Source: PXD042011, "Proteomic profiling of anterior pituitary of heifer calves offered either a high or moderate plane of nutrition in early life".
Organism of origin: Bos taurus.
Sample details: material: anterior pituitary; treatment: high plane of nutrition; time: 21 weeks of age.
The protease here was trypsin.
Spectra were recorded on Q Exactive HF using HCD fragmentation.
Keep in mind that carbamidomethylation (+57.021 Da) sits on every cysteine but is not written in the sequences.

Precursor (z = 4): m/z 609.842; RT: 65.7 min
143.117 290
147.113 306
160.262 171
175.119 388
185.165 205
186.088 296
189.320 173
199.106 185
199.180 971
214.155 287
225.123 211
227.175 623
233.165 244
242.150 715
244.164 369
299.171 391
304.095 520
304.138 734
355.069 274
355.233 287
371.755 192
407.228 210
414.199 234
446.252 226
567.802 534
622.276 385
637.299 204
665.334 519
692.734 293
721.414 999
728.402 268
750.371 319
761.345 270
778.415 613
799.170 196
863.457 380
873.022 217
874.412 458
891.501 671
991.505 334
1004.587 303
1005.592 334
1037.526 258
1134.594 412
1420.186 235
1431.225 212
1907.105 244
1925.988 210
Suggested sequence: RPGPAGELLLQGIPTGSAPALQHR
Estimated confidence: probable
PTMs: none; Theoretical neutral mass: 2435.3397 Da; Explained intensity: 36%; Bonds covered: 8 of 23; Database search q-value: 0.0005; Source protein: Receptor-type tyrosine-protein phosphatase-like N (PTPRN, P56722); Location: 133-156; Organism: Bos taurus; Residues the ladder does not order: R1-P2, G3-E7, Q11-I13, P14-A18, P19-H23
Marked peaks: 175.119 = y1, 299.171 = int LQG, 355.233 = int LLQ, 414.199 = int PTGSA, 446.252 = b9^2, 567.802 = y11^2, 665.334 = b7, 721.414 = y6, 728.402 = y22^3, 778.415 = b8, 891.501 = b9, 1004.587 = b10, 1005.592 = b10 iso1, 1134.594 = y11